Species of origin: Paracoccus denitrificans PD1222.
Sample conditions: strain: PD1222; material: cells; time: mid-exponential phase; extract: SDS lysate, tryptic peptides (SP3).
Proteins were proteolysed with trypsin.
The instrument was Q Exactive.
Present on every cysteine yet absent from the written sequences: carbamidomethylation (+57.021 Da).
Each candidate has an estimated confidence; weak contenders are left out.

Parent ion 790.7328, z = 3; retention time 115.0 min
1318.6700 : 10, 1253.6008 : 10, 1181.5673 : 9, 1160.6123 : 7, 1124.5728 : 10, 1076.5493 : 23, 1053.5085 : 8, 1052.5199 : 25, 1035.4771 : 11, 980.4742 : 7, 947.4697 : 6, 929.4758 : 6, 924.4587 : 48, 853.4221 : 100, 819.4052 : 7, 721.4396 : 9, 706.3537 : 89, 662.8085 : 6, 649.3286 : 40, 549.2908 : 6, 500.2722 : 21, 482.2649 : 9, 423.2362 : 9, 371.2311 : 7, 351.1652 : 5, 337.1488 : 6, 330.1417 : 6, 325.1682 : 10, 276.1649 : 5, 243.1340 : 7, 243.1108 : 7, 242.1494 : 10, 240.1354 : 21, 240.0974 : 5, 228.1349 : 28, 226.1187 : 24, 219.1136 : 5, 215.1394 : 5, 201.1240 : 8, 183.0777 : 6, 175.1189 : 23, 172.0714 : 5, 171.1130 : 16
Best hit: EKLEPQFGFLEQAFGPEFTR (confidence 99%)
Mods: none
Molecular formula: C111H160N26O32
Intensity explained: 72%
Bond coverage: 13 of 19
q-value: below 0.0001
Species: Paracoccus denitrificans
Order taken from the database: E1-L3, P5-G8, P16-E17
Labelled peaks:
m/z 175.12: y1
m/z 276.16: y2
m/z 423.24: y3
m/z 649.33: y5
m/z 325.17: y5^2
m/z 706.35: y6
m/z 853.42: y7
m/z 924.46: y8
m/z 1052.52: y9
m/z 1181.57: y10
m/z 371.23: b3
m/z 500.27: b4
m/z 929.48: b8
m/z 1076.55: b9
m/z 1318.67: b11
m/z 240.14: b2-H2O
m/z 482.26: b4-H2O
m/z 215.14: int(LE-CO)
m/z 219.11: int(AF)
m/z 226.12: int(PQ)
m/z 243.13: int(LE)